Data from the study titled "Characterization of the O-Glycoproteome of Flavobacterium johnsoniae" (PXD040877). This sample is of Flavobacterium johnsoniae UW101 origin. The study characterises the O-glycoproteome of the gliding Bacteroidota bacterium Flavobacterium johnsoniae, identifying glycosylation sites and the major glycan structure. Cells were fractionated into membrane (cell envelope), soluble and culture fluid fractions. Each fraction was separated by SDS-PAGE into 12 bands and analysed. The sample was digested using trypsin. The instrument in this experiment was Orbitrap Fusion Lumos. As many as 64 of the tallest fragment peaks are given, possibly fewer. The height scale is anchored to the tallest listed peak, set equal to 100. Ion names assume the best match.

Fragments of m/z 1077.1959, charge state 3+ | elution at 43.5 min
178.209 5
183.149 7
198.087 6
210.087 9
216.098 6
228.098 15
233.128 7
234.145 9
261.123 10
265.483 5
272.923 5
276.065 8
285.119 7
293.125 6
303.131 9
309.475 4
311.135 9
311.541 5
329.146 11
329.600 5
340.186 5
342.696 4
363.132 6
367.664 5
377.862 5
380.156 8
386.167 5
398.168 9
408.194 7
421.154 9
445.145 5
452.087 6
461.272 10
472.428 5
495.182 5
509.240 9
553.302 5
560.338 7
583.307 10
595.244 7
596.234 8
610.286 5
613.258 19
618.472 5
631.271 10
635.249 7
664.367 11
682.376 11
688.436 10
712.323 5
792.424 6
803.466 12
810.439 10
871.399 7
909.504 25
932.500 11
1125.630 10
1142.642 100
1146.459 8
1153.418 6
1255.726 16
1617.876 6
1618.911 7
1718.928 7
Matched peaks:
m/z 234.145: y2+
m/z 461.272: y4+
m/z 560.338: y5+
m/z 688.436: y6+
m/z 803.466: y7+
m/z 932.500: y8+
m/z 1142.642: y10+
m/z 1255.726: y11+
m/z 1617.876: y14+
m/z 1718.928: y15+
m/z 228.098: b2+
m/z 329.146: b3+
m/z 631.271: b6+
m/z 210.087: b2-H2O+
m/z 311.135: b3-H2O+
m/z 398.168: b4-H2O+
m/z 613.258: b6-H2O+
m/z 712.323: b7-H2O+
m/z 198.087: internal NT-H2O
m/z 216.098: internal NT
m/z 233.128: internal PY-CO
m/z 261.123: internal PY
m/z 276.065: internal DC(cam)
m/z 285.119: internal NTS-H2O
m/z 303.131: internal NTS
m/z 340.186: internal PLE
m/z 408.194: internal PYF
m/z 421.154: internal C(cam)PY
m/z 509.240: internal PYFT
m/z 583.307: internal PLEDK
m/z 610.286: internal PYFTT
m/z 682.376: internal PLEDKV
Ranking: {"(ac)-ANTSNTVVDC(cam)PYFTTNFIPLEDKVQVSK": "40%"}